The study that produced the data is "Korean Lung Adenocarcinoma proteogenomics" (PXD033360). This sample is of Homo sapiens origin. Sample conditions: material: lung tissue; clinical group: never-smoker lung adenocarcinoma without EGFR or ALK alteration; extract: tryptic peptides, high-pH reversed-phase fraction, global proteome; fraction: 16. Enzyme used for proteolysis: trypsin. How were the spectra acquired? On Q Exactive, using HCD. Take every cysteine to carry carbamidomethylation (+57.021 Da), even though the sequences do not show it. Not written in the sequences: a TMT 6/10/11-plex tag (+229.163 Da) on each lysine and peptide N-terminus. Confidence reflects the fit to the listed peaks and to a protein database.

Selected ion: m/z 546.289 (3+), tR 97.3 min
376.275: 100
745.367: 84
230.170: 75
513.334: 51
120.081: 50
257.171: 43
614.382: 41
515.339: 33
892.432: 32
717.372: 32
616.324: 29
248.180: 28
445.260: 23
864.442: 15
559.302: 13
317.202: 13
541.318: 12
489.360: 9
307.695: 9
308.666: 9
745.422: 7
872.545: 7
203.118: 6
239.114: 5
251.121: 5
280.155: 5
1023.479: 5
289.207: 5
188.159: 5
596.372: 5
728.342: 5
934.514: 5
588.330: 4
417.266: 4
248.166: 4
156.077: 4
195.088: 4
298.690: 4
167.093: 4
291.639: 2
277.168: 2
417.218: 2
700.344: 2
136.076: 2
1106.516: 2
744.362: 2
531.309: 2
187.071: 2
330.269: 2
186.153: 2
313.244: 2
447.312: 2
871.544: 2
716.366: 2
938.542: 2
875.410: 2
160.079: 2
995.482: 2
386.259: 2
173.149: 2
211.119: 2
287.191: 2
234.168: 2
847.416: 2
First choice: SQNGEFMTHK
Match probability: 99%
Mods: only the fixed ones
Formula: C65[13C]8H115N17[15N]2O21S
Monoisotopic mass: 1635.8445 Da
Matched intensity: 79%
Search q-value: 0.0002
Protein's organism: Homo sapiens
Fragment ions: y1 at 376.275 | b5 at 745.367 | intact tag at 230.170 | y2 at 513.334 | imm F at 120.081 | y2++ at 257.171 | y3 at 614.382 | b6 at 892.432 | a5 at 717.372 | b4 at 616.324 | b2 at 445.260 | a6 at 864.442 | b3 at 559.302 | b1 at 317.202 | y3++ at 307.695 | y4 at 745.422 | internal TH at 239.114 | b7 at 1023.479 | a1 at 289.207 | y3-H2O at 596.372 | b5-NH3 at 728.342 | a4 at 588.330 | a2 at 417.266 | y3-H2O++ at 298.690 | b8-H2O at 1106.516 | a3 at 531.309 | internal GE at 187.071 | b6-NH3 at 875.410 | a7 at 995.482 | internal TH-CO at 211.119